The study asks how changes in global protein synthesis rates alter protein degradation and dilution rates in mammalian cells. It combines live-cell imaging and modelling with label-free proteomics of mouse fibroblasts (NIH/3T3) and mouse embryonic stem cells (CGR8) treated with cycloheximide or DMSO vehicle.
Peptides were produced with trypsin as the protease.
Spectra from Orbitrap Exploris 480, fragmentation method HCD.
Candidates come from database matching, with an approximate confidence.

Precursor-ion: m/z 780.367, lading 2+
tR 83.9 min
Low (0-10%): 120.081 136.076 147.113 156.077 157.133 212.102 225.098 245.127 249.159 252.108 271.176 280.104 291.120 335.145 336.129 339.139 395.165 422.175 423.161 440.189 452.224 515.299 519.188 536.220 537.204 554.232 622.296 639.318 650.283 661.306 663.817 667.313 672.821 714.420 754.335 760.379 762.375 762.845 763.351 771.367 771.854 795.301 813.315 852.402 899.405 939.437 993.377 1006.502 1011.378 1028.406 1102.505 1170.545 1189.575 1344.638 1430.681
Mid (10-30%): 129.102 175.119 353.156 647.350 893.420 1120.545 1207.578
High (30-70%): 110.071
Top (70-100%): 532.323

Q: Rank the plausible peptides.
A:
1) TNHSNIMDDPFIR: 99%

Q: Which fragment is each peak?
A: 110.071 immonium H | 120.081 immonium F | 175.119 y_1 | 225.098 HS internal | 245.127 PF internal | 252.108 NH internal | 271.176 y_2-17 | 335.145 b_3-18 | 336.129 b_3-17 | 339.139 NHS internal | 353.156 b_3 | 422.175 b_4-18 | 423.161 b_4-17 | 440.189 b_4 | 452.224 HSNI internal | 515.299 y_4-17 | 532.323 y_4 | 536.220 b_5-18 | 537.204 b_5-17 | 554.232 b_5 | 639.318 a_6 | 647.350 y_5 | 650.283 b_6-17 | 663.817 y_11-18^2 | 667.313 b_6 | 672.821 y_11^2 | 762.375 y_6 | 771.367 precursor-18^2 | 771.854 precursor-17^2 | 893.420 y_7 | 1006.502 y_8 | 1011.378 b_9-17 | 1028.406 b_9 | 1120.545 y_9 | 1189.575 y_10-18 | 1207.578 y_10 | 1344.638 y_11

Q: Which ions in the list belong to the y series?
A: y1, y4, y5, y6, y7, y8, y9, y10 and y11.

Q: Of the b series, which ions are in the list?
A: b3, b4, b5, b6 and b9.

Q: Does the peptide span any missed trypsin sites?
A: Missed sites: 0.